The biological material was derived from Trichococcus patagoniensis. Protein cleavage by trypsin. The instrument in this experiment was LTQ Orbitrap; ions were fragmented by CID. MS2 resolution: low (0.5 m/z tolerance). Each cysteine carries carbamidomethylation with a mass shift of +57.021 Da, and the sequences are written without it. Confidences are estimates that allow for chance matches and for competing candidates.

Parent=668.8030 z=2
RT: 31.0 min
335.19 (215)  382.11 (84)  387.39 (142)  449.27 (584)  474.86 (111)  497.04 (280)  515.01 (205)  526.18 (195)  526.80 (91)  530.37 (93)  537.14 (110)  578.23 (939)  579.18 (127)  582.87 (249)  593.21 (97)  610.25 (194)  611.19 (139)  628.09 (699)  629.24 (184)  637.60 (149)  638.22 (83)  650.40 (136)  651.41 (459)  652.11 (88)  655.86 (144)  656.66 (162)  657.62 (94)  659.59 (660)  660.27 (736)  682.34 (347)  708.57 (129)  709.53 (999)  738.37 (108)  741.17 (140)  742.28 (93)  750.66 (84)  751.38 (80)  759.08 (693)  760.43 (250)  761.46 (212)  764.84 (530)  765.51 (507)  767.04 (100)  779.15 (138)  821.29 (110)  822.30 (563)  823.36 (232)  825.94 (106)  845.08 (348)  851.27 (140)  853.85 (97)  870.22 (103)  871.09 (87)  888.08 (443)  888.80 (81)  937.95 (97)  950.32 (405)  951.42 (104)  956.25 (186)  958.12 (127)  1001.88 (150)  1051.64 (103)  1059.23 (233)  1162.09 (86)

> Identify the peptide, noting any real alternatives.
GDLTQLMENCR
Confidence: very strong

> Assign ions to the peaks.
y2 335.19, y3 449.27, y4 578.23, y5 709.53, y6 822.30, y7 950.32, y8^2 526.18, y9^2 582.87, b5 515.01, b6 628.09, b7 759.08, b6-H2O 610.25, parent-H2O^2 659.59, y4 13C 579.18, b6 13C 629.24, y6 13C 823.36, y7 13C 951.42